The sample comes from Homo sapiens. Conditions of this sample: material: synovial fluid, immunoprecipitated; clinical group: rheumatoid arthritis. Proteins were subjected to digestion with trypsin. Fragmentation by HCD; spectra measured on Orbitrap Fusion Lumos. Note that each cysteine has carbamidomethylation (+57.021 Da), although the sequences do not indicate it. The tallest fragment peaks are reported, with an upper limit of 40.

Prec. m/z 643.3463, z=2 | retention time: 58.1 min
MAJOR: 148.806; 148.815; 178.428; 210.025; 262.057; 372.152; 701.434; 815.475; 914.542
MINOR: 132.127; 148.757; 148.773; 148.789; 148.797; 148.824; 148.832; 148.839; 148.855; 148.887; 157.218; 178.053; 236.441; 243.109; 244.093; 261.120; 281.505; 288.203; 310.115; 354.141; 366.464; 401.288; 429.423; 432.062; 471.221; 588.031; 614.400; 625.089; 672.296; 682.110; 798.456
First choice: [Formyl]-TNQVNSGGVLLR
Confidence: 65%
Competing matches: T[Formyl]NQVNSGGVLLR (25%)
These differ only in where the modification sits.
Protein: Complement C1q subcomponent subunit C (C1QC, P02747); Protein positions: 199-210; Neutral mass: 1284.678 Da
Marked peaks, assuming the first:
internal-NQ: 243.109
b2: 244.093
y2: 288.203
b3-H2O: 354.141
b3: 372.152
y3: 401.288
b4: 471.221
y6: 614.400
b6: 672.296
y7: 701.434
y8: 815.475
y9: 914.542